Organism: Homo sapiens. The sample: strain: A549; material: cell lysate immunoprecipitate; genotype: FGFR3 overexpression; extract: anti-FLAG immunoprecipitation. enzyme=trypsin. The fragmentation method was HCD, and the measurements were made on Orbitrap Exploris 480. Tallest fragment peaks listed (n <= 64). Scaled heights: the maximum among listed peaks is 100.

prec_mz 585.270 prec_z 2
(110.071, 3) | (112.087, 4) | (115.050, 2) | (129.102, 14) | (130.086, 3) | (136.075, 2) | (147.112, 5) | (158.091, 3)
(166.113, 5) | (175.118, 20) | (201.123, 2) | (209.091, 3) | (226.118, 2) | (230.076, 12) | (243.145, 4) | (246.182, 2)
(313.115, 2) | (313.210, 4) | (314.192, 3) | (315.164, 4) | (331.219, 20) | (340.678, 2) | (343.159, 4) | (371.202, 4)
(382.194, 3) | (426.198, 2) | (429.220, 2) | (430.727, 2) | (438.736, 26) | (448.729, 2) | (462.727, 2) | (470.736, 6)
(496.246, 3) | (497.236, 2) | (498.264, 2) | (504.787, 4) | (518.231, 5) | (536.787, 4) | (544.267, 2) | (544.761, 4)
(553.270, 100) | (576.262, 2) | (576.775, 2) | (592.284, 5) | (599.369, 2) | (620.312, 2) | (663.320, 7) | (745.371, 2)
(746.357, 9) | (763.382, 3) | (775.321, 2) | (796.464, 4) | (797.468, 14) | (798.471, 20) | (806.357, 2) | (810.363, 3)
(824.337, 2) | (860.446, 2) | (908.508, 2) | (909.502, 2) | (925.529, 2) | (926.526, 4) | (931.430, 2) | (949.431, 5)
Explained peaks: [(175.118, "y(1) +R"), (331.219, "y(2) +R"), (340.678, "y(5)(2+) +AYD"), (470.736, "y(7)(2+) +LM[Oxidation]"), (115.050, "b(2) +GG"), (230.076, "b(3) +D"), (343.159, "b(4) +L"), (158.091, "y(1)-NH3"), (313.210, "y(2)-H2O"), (314.192, "y(2)-NH3"), (429.220, "y(3)-NH3"), (592.284, "y(4)-NH3"), (663.320, "y(5)-NH3"), (763.382, "y(6)-CH4SO"), (438.736, "y(7)-CH4SO(2+)"), (426.198, "b(5)-CH4SO"), (497.236, "b(6)-CH4SO"), (775.321, "b(8)-CH4SO"), (931.430, "b(9)-CH4SO"), (315.164, "a(4)"), (553.270, "precursor-CH4SO(2+)"), (576.262, "precursor-H2O(2+)"), (112.087, "R-NH3 immonium"), (136.075, "Y immonium")]
Shortlist:
1) GGDLM[Oxidation]AYDRR 99%
PTMs: oxidation on M5; Elemental formula: C47H76N16O17S; Explained intensity: 60%; Cleavages seen: 6 of 9; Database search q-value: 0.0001; Organism: Homo sapiens; Neutral mass: 1168.525 Da